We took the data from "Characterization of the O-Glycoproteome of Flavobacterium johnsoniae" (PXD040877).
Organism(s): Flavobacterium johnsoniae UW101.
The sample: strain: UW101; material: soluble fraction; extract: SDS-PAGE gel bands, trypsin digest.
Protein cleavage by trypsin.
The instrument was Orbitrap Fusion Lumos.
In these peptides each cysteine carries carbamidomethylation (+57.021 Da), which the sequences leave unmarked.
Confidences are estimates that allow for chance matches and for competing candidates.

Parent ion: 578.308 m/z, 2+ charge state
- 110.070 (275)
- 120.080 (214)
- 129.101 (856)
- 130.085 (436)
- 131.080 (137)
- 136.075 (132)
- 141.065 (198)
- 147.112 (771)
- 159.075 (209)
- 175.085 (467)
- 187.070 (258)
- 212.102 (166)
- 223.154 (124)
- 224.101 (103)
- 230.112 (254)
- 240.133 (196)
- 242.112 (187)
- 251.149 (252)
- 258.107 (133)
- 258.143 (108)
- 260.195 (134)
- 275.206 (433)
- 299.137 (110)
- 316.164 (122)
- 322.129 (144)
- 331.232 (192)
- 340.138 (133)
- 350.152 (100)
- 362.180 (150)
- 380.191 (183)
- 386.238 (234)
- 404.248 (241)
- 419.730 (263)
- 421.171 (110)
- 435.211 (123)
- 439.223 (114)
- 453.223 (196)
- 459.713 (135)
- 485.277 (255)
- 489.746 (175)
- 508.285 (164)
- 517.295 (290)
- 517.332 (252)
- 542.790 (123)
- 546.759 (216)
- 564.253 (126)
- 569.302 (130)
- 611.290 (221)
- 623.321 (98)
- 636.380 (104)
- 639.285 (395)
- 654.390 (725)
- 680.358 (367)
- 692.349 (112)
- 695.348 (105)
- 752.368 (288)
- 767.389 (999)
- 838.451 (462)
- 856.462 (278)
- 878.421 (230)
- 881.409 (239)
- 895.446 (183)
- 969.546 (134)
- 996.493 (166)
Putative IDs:
1. ADLW[Oxidation]HIEKK: fairly high
Elemental formula: C53H82N14O15 | Calculated mass: 1154.6084 Da | Bond coverage: 8 of 8 | Order not shown by the fragments: none
Ion assignments: 110.070 -> imm. H | 129.101 -> y1-H2O | 130.085 -> y1-NH3 | 147.112 -> y1 | 159.075 -> a2 | 187.070 -> b2 | 223.154 -> internal-HI-CO | 240.133 -> internal-EK-H2O | 251.149 -> internal-HI | 258.143 -> internal-EK | 275.206 -> y2 | 316.164 -> internal-LW[Oxidation] | 340.138 -> internal-W[Oxidation]H | 362.180 -> internal-HIE-H2O | 380.191 -> internal-HIE | 386.238 -> y3-H2O | 404.248 -> y3 | 419.730 -> y6-H2O++ | 453.223 -> internal-LW[Oxidation]H | 485.277 -> y7++ | 508.285 -> internal-HIEK | 517.332 -> y4 | 542.790 -> y8++ | 569.302 -> prec-H2O++ | 611.290 -> a5 | 636.380 -> y5-H2O | 639.285 -> b5 | 654.390 -> y5 | 752.368 -> b6 | 838.451 -> y6-H2O | 856.462 -> y6 | 881.409 -> b7 | 969.546 -> y7